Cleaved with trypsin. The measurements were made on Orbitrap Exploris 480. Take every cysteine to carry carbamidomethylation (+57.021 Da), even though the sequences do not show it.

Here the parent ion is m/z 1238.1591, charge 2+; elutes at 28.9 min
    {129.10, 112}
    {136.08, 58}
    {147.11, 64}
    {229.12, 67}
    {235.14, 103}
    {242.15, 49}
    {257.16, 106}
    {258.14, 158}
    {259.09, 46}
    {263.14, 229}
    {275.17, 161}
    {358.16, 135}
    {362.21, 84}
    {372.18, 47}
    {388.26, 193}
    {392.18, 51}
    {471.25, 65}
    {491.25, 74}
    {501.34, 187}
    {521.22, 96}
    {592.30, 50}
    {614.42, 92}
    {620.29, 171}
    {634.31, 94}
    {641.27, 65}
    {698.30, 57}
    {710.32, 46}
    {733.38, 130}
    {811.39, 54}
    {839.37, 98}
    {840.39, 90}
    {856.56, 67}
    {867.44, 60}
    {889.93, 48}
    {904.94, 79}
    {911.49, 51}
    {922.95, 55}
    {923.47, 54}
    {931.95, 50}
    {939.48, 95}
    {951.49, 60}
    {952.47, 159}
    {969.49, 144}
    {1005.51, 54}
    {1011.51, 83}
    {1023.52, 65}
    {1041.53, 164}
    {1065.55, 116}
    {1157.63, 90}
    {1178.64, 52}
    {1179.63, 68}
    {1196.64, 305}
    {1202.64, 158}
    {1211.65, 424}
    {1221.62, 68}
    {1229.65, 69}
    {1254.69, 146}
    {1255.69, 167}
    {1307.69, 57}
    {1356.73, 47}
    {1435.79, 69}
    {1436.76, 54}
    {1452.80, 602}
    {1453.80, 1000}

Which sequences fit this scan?
VYVEELK(hex)PTPEGDLEILLQK
Probability: 90%
Also possible: none

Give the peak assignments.
y1-H2O: 129.10
Imm-Y: 136.08
y1: 147.11
a2: 235.14
y2-H2O: 257.16
y2-NH3: 258.14
b2: 263.14
y2: 275.17
internal-VEE: 358.16
b3: 362.21
internal-EEL: 372.18
y3: 388.26
internal-YVE: 392.18
internal-VEEL: 471.25
b4: 491.25
y4: 501.34
internal-YVEE: 521.22
a5: 592.30
y5: 614.42
b5: 620.29
b6: 733.38
b15-NH3 2+: 922.95
b7-H2O: 1005.51
b7: 1023.52
y10: 1157.63
b9: 1221.62
precursor-NH3 2+: 1229.65
y11: 1254.69
y11 isotope: 1255.69
y13: 1452.80
y13 isotope: 1453.80

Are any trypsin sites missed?
Missed sites: 0.